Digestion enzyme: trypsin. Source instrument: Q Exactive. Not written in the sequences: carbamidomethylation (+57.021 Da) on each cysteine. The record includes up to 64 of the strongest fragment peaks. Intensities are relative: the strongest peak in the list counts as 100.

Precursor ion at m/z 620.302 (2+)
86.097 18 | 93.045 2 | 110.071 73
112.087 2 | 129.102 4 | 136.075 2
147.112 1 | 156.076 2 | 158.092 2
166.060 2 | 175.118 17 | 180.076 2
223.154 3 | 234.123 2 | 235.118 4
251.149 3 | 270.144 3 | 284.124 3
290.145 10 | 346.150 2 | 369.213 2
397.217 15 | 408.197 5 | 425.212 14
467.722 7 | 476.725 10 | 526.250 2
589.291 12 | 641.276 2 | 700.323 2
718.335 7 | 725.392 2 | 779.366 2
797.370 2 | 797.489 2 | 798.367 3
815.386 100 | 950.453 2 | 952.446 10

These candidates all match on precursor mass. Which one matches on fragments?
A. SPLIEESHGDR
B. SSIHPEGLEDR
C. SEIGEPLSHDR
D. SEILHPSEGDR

B fits best. b and y ions with a match: 3 for A, 10 for B, 3 for C and 3 for D.

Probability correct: 99%
Fragment annotation:
| m/z | ion |
|---|---|
| 175.118 | y1 +R |
| 290.145 | y2 +D |
| 589.291 | y5 +GLE |
| 718.335 | y6 +E |
| 815.386 | y7 +P |
| 408.197 | y7²⁺ |
| 952.446 | y8 +H |
| 476.725 | y8²⁺ |
| 425.212 | b4 |
| 950.453 | b9 |
| 158.092 | y1-NH3 |
| 700.323 | y6-H2O |
| 797.370 | y7-H2O |
| 798.367 | y7-NH3 |
| 467.722 | y8-H2O²⁺ |
| 270.144 | b3-H2O |
| 397.217 | a4 |
| 223.154 | IH-CO internal |
| 235.118 | HP internal |
| 251.149 | IH internal |
| 284.124 | PEG internal |
| 526.250 | PEGLE internal |
| 641.276 | PEGLED internal |
| 86.097 | imm L/I |
| 110.071 | imm H |
| 112.087 | imm R-NH3 |